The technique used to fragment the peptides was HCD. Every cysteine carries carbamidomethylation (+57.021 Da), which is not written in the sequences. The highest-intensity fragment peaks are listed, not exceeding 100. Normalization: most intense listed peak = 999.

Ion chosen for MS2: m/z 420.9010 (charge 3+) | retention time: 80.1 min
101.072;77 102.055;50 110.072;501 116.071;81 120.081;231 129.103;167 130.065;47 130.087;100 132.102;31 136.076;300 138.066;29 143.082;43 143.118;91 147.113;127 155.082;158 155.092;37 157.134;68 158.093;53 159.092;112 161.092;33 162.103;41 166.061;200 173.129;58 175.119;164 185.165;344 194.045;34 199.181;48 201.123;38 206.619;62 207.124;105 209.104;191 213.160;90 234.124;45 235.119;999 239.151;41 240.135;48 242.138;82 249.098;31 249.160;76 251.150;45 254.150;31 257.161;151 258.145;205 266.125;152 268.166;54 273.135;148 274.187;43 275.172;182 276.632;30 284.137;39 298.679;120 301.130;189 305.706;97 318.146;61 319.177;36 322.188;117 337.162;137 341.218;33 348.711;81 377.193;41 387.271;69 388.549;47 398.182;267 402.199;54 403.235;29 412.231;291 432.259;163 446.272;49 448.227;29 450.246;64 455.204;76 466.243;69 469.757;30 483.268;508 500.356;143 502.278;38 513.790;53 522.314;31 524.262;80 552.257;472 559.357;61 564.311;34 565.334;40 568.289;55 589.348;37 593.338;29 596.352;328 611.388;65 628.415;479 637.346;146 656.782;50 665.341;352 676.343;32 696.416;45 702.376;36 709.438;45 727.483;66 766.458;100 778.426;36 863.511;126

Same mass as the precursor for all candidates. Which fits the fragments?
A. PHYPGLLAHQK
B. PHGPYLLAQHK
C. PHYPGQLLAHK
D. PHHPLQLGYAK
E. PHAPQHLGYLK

Best fit: A
b and y ions with a match: 19 for A, 14 for B, 10 for C, 4 for D and 3 for E.

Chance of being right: 0.99
Fragment annotation: 101.072 imm. Q | 110.072 imm. H | 129.103 y1-H2O | 130.087 y1-NH3 | 136.076 imm. Y | 147.113 y1 | 155.082 int(PG) | 206.619 y3^2 | 207.124 a2 | 209.104 int(AH) | 235.119 b2 | 242.138 y4^2 | 257.161 y2-H2O | 258.145 y2-NH3 | 266.125 int(HQ) | 268.166 int(PGL) | 273.135 int(HY-CO) | 275.172 y2 | 276.632 b5^2 | 298.679 y5^2 | 301.130 int(HY) | 318.146 int(YPG) | 322.188 int(LAH) | 337.162 int(AHQ) | 388.549 y10^3 | 398.182 b3 | 412.231 y3 | 432.259 y8^2 | 450.246 int(LAHQ) | 455.204 int(HYPG) | 466.243 y4-NH3 | 483.268 y4 | 513.790 y9^2 | 524.262 a5 | 552.257 b5 | 589.348 int(PGLLAH) | 596.352 y5 | 637.346 a6 | 665.341 b6 | 709.438 y6 | 766.458 y7 | 778.426 b7 | 863.511 y8